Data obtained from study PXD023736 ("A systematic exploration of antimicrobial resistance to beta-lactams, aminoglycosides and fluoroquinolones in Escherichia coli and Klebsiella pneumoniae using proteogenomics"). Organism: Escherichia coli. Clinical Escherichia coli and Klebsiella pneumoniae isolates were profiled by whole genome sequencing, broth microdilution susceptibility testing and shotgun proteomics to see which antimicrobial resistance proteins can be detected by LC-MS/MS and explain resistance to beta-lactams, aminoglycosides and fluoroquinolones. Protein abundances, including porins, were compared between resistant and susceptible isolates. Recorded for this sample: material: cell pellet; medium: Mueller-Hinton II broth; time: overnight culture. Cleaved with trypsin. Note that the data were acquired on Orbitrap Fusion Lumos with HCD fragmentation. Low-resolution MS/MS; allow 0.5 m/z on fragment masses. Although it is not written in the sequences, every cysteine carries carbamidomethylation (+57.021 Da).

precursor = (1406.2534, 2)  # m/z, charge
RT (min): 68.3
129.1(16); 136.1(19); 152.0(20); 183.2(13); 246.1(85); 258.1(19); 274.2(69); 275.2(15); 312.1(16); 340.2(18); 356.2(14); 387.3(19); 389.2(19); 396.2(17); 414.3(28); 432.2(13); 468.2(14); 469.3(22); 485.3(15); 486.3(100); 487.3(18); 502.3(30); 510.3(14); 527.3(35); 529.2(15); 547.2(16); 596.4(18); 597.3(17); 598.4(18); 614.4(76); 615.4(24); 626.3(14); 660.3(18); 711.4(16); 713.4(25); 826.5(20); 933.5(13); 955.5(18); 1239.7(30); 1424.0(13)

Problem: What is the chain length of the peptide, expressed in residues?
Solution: The peptide is 27 residues long.

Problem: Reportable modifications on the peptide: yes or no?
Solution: No, nothing to report.

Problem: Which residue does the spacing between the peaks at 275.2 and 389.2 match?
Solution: The interval measures 114.0 and matches asparagine (N), residue mass 114.0.

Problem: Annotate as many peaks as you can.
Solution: y1-H2O (129.1) | a2 (246.1) | y2-NH3 (258.1) | b2 (274.2) | y2 (275.2) | b3 (387.3) | y3 (389.2) | y4-H2O (468.2) | y4-NH3 (469.3) | y4 (486.3) | y4 iso1 (487.3) | b4 (502.3) | y5-H2O (596.4) | y5 (614.4) | y5 iso1 (615.4) | y6 (713.4) | y7 (826.5) | b9 (933.5) | y8 (955.5) | y11 (1239.7) | y13 (1424.0)

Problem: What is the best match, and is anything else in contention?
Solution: CIIDSSGEALSAALAIGNIELVKPNQK
Reliability: high